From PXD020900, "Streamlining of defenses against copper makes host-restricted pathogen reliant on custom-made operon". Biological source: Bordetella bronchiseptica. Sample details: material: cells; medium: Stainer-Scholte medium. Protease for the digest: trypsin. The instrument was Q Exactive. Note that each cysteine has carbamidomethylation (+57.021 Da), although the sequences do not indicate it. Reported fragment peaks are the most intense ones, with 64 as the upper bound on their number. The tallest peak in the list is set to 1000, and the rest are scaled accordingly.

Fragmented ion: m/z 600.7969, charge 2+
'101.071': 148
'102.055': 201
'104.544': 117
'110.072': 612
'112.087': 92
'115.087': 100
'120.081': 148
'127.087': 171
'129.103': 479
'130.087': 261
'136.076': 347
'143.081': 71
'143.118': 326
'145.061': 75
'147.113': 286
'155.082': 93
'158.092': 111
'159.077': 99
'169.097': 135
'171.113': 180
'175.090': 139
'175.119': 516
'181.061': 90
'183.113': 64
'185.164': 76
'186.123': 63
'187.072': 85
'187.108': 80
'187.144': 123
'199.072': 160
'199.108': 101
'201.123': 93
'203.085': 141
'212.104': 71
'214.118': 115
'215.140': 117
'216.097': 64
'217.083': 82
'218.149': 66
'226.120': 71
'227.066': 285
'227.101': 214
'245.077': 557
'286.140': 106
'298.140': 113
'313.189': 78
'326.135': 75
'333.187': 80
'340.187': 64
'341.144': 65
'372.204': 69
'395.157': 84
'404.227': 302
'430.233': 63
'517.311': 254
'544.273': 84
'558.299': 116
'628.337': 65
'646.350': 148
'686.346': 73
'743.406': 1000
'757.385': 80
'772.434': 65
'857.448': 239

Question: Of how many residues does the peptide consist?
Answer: 11 residues in total.

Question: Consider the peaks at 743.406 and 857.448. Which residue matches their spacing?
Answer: Spacing 114.042 -> asparagine (N), residue mass 114.043.

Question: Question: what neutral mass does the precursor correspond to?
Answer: Mass (neutral) 1199.579 Da, computed as (m/z − 1.00728) × 2.

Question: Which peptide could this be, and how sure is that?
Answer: EDVNPEIASAR [99%]

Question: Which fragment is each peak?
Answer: 743.406 = y7, 245.077 = b2, 175.119 = y1, 404.227 = y4, 227.066 = b2-H2O, 517.311 = y5, 857.448 = y8, 102.055 = a1, 646.350 = y6, 158.092 = y1-NH3, 112.087 = imm R-NH3, 217.083 = a2, 333.187 = y3, 326.135 = b3-H2O, 372.204 = y7++, 628.337 = y6-H2O, 341.144 = internal NPE, 340.187 = internal PEI

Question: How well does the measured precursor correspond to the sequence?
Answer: theoretical_mz=600.7964; error=+0.8 ppm.

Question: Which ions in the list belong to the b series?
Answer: b2.

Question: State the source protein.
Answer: Glutathione hydrolase proenzyme (ggt, A0A0H3LQ54), residues 31 to 41.